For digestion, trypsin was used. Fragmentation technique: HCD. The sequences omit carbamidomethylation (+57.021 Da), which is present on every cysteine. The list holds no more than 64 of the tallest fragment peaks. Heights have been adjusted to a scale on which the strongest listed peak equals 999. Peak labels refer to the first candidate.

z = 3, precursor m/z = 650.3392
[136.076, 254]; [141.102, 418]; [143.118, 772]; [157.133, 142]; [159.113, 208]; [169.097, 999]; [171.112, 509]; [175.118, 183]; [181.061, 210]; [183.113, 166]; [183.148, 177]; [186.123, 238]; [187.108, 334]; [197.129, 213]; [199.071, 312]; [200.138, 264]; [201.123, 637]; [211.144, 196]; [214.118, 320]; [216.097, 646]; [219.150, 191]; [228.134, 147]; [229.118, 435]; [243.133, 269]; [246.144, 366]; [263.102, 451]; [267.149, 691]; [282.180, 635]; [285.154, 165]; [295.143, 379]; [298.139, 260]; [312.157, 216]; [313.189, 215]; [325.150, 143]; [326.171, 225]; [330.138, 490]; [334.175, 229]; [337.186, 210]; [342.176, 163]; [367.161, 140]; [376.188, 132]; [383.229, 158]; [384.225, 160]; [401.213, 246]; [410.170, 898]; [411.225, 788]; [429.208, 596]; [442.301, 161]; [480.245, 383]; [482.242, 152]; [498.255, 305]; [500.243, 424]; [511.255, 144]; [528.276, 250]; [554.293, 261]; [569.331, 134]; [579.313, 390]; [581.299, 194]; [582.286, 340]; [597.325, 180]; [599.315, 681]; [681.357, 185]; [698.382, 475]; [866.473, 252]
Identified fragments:
FFD internal 410.170
PALE internal 411.225
a2 143.118
b6 599.315
PAL internal 282.180
VSQN internal 429.208
b2 171.112
SQN internal 330.138
b7 698.382
y2-17 229.118
b5 500.243
y2 246.144
b6-17 582.286
PALES internal 498.255
b9 866.473
SVF internal 334.175
NVV internal 313.189
b6-18 581.299
b7-17 681.357
PALESV internal 597.325
QNV internal 342.176
y2-18 228.134
FDL internal 376.188
Peptide: AVSQNVVPALESVFFDLN - 90%
PTMs: none
Precursor error: +0.8 ppm
Share of listed intensity explained: 45%
Backbone bonds with an ion: 6 of 17
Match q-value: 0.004
Measured neutral mass: 1947.996 Da
Order not shown by the fragments: A1-V2, S3-N5, P8-A9, L10-D16, L17-N18